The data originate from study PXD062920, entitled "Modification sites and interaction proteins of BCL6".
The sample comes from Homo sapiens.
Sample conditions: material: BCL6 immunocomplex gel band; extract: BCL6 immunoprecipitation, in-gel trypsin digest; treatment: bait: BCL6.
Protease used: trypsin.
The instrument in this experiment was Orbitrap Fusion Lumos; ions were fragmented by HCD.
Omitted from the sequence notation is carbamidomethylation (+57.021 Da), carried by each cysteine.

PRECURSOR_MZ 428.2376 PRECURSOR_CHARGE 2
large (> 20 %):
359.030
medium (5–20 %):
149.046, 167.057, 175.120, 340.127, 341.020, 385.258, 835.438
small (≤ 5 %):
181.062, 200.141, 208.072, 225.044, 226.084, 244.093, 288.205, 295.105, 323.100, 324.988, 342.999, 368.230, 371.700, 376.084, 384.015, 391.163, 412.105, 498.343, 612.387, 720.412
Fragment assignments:
  175.120 y1 +R
  288.205 y2 +L
  385.258 y3 +P
  612.387 y5 +VQ
  244.093 b2 +EN
  368.230 y3-NH3
  226.084 b2-H2O
Best candidate: ENVQPLR [0.95]
Modifications: none
Molecular formula: C36H62N12O12
Monoisotopic mass: 854.4610 Da
Cleavages seen: 4 of 6
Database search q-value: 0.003
Protein: Mitotic checkpoint serine/threonine-protein kinase BUB1 beta (BUB1B, O60566)
Taxon: Homo sapiens
Measured neutral mass: 854.461 Da
Residues the ladder does not order: E1-N2, V3-Q4